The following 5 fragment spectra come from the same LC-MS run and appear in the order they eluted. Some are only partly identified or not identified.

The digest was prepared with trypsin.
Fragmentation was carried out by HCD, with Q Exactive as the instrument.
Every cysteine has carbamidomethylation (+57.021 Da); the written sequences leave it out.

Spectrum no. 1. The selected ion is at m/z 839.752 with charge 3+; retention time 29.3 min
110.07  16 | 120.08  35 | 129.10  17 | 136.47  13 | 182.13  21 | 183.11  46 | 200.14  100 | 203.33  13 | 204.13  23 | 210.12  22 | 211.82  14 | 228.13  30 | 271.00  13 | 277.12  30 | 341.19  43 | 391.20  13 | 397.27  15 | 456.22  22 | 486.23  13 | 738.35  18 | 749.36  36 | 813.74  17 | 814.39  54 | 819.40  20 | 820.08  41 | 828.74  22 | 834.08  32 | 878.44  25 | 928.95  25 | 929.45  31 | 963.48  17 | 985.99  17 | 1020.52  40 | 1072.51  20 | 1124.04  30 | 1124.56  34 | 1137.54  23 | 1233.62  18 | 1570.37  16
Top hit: QVFERTKPHCNVGTIGHVDHGK as its M+1 isotope (more likely than not, 70%); QVFERTKPHCN[+0.9840]VGTIGHVDHGK (less likely, 10%); Q[+0.9840]VFERTKPHCNVGTIGHVDHGK (less likely, 10%)
Neutral mass: 2516.234 Da (M+1 peak)
Fragment annotation (top candidate): imm(H) at 110.07; imm(F) at 120.08; y1-H2O at 129.10; a2 at 200.14; y2 at 204.13; b2-H2O at 210.12; b2 at 228.13; int(FE) at 277.12; y3 at 341.19; y4 at 456.22; b4-H2O at 486.23; y15++ at 814.39; b14-NH3++ at 819.40; y16++ at 878.44; y10 at 1020.52; y12 at 1233.62

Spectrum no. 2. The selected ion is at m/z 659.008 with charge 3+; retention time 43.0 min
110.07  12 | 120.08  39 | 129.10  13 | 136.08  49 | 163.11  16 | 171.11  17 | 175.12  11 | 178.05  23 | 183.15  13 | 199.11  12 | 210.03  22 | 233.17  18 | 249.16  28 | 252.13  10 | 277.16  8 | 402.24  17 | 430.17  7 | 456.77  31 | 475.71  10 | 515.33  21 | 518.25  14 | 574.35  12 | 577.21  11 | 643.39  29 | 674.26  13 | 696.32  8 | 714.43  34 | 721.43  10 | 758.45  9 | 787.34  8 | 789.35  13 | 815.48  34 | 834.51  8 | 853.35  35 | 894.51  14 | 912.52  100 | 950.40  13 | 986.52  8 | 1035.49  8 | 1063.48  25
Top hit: YLM[+15.9949]YHEPIPTAQLVQR (almost certain, 99%)
Theoretical neutral mass: 1974.0033 Da; Neutral mass: 1974.002 Da; Cleavage: one end was not made by the enzyme; Order not fixed by the main ion series: Y1-L2, M3-E6, V14-Q15
Fragment annotation: imm(H) at 110.07; imm(Y) at 136.08; int(PT-CO) at 171.11; y1 at 175.12; int(PT) at 199.11; a2 at 249.16; b2 at 277.16; y3 at 402.24; int(YHE) at 430.17; y8++ at 456.77; b7++ at 475.71; y4 at 515.33; int(M[+15.9949]YHE) at 577.21; y5 at 643.39; y6 at 714.43; y7 at 815.48; b6 at 853.35; y8-H2O at 894.51; y8 at 912.52; b7 at 950.40; a8 at 1035.49; b8 at 1063.48

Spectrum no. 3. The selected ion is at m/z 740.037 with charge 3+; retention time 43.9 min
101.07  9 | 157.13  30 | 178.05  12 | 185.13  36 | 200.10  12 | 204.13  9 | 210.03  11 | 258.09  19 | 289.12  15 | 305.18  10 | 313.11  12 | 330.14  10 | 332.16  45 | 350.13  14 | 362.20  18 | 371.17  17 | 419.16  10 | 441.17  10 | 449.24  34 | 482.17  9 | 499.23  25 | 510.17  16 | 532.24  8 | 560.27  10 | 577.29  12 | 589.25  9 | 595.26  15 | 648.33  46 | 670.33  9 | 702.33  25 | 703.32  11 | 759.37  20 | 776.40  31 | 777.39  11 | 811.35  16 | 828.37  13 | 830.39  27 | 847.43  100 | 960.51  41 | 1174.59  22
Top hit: AIM[+15.9949]PCIQ[+0.9840]GRDVIAQAQSGTGK (more likely than not, 70%); AIM[+15.9949]PCIQGRDVIAQAQSGTGK as its M+1 isotope (less likely, 20%)
Neutral mass: 2217.089 Da
Fragment annotation (top candidate): imm(Q) at 101.07; a2 at 157.13; b2 at 185.13; int(AQ) at 200.10; y2 at 204.13; int(PC) at 258.09; y3 at 305.18; b3 at 332.16; y4 at 362.20; int(PCI) at 371.17; y5 at 449.24; y6-NH3 at 560.27; y6 at 577.29; b5 at 589.25; y7 at 648.33; b6 at 702.33; y8-NH3 at 759.37; y8 at 776.40; y9 at 847.43; y10 at 960.51

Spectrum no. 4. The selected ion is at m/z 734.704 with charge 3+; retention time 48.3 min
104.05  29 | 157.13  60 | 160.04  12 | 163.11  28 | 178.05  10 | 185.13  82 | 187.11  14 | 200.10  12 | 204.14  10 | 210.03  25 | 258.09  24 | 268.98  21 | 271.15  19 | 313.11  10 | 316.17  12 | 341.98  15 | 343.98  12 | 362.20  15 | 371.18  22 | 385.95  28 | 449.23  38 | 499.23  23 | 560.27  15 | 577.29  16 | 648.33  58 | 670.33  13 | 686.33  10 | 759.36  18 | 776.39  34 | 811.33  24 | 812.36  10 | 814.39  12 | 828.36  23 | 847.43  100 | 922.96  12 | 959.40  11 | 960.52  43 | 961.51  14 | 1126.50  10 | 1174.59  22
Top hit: AIMPCIQ[+0.9840]GRDVIAQAQSGTGK (more likely than not, 80%); AIMPCIQGRDVIAQAQSGTGK as its M+1 isotope (less likely, 10%)
Neutral mass: 2201.090 Da
Fragment annotation (top candidate): imm(M) at 104.05; a2 at 157.13; b2 at 185.13; y2-NH3 at 187.11; int(AQ) at 200.10; y2 at 204.14; int(PC) at 258.09; b3 at 316.17; y4 at 362.20; int(PCI) at 371.18; y5 at 449.23; y6-NH3 at 560.27; y6 at 577.29; y7 at 648.33; b6 at 686.33; y8-NH3 at 759.36; y8 at 776.39; y9 at 847.43; b10-NH3 at 1126.50; y12 at 1174.59

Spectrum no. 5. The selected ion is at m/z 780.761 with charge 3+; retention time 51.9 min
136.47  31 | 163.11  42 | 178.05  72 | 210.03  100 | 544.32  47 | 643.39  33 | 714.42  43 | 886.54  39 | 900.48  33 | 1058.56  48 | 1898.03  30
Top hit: AIN[+0.9840]QGGLTSVALRGTDAAVVAAQR (about even, 40%); AINQ[+0.9840]GGLTSVALRGTDAAVVAAQR (less likely, 10%); AINQGGLTSVALRGTDAAVVAAQR as its M+1 isotope (less likely, 10%); something else (about even, 40%)
Neutral mass: 2339.261 Da
Fragment annotation (top candidate): y5 at 544.32; y6 at 643.39; y7 at 714.42; y9 at 900.48; y11 at 1058.56